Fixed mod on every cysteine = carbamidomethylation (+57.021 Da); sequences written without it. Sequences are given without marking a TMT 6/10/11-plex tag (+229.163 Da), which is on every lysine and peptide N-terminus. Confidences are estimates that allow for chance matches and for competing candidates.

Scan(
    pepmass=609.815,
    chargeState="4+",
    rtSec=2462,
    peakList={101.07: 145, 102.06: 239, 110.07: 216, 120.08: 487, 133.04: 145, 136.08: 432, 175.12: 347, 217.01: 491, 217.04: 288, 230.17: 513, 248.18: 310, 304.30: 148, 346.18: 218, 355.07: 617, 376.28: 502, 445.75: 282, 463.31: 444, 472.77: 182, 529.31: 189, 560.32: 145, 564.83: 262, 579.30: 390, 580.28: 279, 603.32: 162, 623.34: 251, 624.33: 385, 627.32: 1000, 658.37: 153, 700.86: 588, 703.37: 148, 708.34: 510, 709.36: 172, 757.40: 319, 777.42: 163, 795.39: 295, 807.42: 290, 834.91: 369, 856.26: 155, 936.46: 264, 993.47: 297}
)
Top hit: YYRPTEVDFLQGDCSK, probability 90%
Chemical formula: C103[13C]8H168N24[15N]2O33S
Backbone bonds with an ion: 7 of 15
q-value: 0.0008
Protein match: GDP-mannose 4,6 dehydratase (Gmds, F7FFK9)
Location: 323-338
Protein's organism: Rattus norvegicus
Order taken from the database: Y1-D8, G12-D13
Peak identities:
imm(Q): 101.07
imm(E): 102.06
imm(F): 120.08
imm(C(cam)): 133.04
imm(Y): 136.08
whole tag: 230.17
y1: 376.28
y2: 463.31
y3: 623.34
b8(2+): 627.32
b9(2+): 700.86
b10(2+): 757.40
y5: 795.39

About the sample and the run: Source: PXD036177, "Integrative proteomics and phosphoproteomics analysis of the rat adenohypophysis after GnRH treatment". organism=Rattus norvegicus. The sample: material: adenohypophysis; multiplexed conditions: negative control and GnRH (gonadorelin) treated. The protease used was trypsin. Mass spectrometer: Q Exactive HF. Fragmentation method: HCD.